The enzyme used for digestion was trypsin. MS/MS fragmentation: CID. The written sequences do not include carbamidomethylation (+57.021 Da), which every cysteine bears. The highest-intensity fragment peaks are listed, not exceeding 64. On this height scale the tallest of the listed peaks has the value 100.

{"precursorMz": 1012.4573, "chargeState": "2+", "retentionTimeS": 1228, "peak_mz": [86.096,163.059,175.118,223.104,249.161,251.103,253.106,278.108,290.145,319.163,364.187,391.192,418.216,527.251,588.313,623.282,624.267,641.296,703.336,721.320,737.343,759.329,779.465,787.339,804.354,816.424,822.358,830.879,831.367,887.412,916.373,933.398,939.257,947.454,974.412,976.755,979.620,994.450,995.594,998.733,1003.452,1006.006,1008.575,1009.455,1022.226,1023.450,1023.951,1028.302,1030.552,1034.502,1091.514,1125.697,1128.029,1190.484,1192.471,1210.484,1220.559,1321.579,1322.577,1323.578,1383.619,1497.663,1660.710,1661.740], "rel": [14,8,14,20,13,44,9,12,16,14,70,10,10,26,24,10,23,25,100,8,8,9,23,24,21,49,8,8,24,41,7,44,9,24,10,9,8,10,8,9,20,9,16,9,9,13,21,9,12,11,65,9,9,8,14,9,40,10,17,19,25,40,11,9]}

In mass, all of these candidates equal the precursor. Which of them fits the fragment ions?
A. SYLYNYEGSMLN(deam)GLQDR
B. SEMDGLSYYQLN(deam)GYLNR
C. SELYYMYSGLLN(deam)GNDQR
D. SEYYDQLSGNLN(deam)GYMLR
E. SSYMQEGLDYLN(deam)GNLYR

Choice A (SYLYNYEGSMLN(deam)GLQDR). b and y ions with a match: 21 for A, 2 for B, 2 for C, 1 for D and 2 for E.

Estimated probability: 0.99
Matched peaks: 86.096 [immonium L/I]; 175.118 [y1]; 223.104 [a2]; 251.103 [b2]; 290.145 [y2]; 364.187 [b3]; 527.251 [b4]; 588.313 [y5]; 623.282 [b5-H2O]; 624.267 [b5-NH3]; 641.296 [b5]; 703.336 [y6]; 787.339 [b6-NH3]; 804.354 [b6]; 816.424 [y7]; 822.358 [y14-NH3 2+]; 830.879 [y14 2+]; 887.412 [y15 2+]; 916.373 [b7-NH3]; 933.398 [b7]; 947.454 [y8]; 1003.452 [precursor-H2O 2+]; 1034.502 [y9]; 1091.514 [y10]; 1190.484 [b10-H2O]; 1220.559 [y11]; 1321.579 [b11]; 1383.619 [y12]; 1497.663 [y13]; 1660.710 [y14]